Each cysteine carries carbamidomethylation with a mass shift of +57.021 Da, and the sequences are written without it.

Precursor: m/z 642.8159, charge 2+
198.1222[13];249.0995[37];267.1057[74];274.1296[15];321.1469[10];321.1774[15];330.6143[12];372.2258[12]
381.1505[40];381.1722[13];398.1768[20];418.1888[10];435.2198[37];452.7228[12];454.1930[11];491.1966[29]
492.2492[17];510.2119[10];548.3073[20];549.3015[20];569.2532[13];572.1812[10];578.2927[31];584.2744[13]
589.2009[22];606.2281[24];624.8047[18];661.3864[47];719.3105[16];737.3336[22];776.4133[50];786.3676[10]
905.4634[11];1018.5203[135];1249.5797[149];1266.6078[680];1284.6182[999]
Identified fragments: precursor at 1284.6182, y9 at 1018.5203, b2 at 267.1057, y7 at 776.4133, y6 at 661.3864, b3 at 381.1505, y4 at 435.2198, b2-H2O at 249.0995, y10^2 at 578.2927, b4-H2O at 491.1966, b5-H2O at 606.2281, b6 at 737.3336, y5 at 548.3073, b6-H2O at 719.3105, y3 at 321.1774, y4-NH3 at 418.1888
Candidate: Q(deam)HNQDLINSSK
Probability correct: 99%
Next best: none in contention
Chemical formula: C52H85N17O21; Error: +5.2 ppm; Explained intensity: 59%; Backbone bonds with an ion: 8 of 10; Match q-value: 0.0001; Residues the ladder does not order: S9-K11

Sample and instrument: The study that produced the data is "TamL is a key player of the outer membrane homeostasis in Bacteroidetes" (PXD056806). The specimen is from Flavobacterium johnsoniae. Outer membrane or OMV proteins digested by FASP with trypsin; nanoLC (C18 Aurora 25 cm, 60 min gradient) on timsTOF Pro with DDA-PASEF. Experimental condition: medium: CYE medium. Enzymatic digestion was performed using trypsin. Spectra from timsTOF Pro.